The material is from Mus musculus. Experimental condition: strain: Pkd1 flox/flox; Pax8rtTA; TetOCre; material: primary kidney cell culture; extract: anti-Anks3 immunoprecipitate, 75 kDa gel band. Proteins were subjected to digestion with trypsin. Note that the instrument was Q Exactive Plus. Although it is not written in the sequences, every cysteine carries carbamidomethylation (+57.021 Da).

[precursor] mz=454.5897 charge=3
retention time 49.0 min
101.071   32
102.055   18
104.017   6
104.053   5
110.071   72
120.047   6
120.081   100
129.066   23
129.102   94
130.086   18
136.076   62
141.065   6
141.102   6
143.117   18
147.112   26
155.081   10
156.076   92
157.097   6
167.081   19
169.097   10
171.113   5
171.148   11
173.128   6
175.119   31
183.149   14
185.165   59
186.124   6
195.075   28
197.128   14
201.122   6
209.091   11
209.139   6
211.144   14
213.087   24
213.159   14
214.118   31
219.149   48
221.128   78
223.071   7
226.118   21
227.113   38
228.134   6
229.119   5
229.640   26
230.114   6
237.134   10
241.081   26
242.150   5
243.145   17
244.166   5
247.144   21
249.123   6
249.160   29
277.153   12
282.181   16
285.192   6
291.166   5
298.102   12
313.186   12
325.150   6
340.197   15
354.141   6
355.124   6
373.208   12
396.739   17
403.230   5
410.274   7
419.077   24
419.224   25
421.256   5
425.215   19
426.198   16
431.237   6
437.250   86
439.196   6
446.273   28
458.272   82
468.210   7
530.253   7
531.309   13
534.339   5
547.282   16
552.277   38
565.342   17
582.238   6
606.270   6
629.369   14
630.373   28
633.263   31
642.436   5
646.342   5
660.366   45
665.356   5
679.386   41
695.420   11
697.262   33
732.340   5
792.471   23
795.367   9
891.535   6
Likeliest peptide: QEGGVVINKPIAH
Posterior probability: 0.99
Modified residues: none | Matched intensity: 31% | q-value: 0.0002 | Precursor neutral mass: 1360.747 Da
Ion assignments:
* 156.076 = y1
* 437.250 = y4
* 110.071 = immonium H
* 679.386 = y6
* 227.113 = y2
* 552.277 = b6-H2O
* 101.071 = a1
* 214.118 = internal GGV
* 446.273 = y8++
* 241.081 = b2-NH3
* 792.471 = y7
* 102.055 = immonium E
* 565.342 = y5
* 396.739 = y7++
* 282.181 = internal PIA
* 340.197 = y3
* 313.186 = internal GGVV
* 298.102 = b3-NH3
* 410.274 = internal KPIA
* 230.114 = a2
* 355.124 = b4-NH3
* 891.535 = y8
* 354.141 = b4-H2O
* 665.356 = b7-H2O